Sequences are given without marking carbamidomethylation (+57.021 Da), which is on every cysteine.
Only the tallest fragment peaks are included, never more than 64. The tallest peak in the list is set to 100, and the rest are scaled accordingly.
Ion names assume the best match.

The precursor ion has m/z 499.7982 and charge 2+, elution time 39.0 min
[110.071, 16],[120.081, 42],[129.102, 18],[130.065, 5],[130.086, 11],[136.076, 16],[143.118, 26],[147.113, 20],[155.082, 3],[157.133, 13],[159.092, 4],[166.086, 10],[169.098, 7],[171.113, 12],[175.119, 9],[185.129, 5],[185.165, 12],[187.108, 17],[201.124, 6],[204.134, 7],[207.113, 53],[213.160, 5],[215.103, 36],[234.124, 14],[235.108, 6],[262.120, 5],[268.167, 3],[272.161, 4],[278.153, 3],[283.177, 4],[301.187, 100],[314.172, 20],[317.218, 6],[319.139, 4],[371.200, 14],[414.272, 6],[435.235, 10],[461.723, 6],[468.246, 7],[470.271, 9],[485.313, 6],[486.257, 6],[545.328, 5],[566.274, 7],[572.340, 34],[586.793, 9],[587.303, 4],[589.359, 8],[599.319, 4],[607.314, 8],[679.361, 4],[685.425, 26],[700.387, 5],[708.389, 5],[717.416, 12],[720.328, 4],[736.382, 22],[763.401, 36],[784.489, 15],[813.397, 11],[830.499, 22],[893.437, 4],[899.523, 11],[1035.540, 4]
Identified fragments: 147.11 -> y1 +K; 204.13 -> y2 +G; 301.19 -> y3 +P; 414.27 -> y4 +I; 485.31 -> y5 +A; 572.34 -> y6 +S; 685.43 -> y7 +L; 784.49 -> y8 +V; 899.52 -> y9 +D; 215.10 -> b2 +VD; 314.17 -> b3 +V; 129.10 -> y1-H2O; 130.09 -> y1-NH3; 283.18 -> y3-H2O; 187.11 -> a2; 268.17 -> int(IPG); 272.16 -> int(LSA)
Suggested sequence: VDVLSAIPGK
Chance of being right: 99%
Close rivals: none close
Precursor mass error: +1.1 ppm
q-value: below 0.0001
Measured neutral mass: 997.582 Da

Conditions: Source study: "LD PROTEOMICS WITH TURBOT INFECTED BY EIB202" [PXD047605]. Origin (species): Scophthalmus maximus. Sample details: material: liver lipid droplets; time: 48 hours post-injection; treatment: PBS injection (control). Peptides were produced with trypsin as the protease. Instrument and fragmentation method: Q Exactive HF, HCD.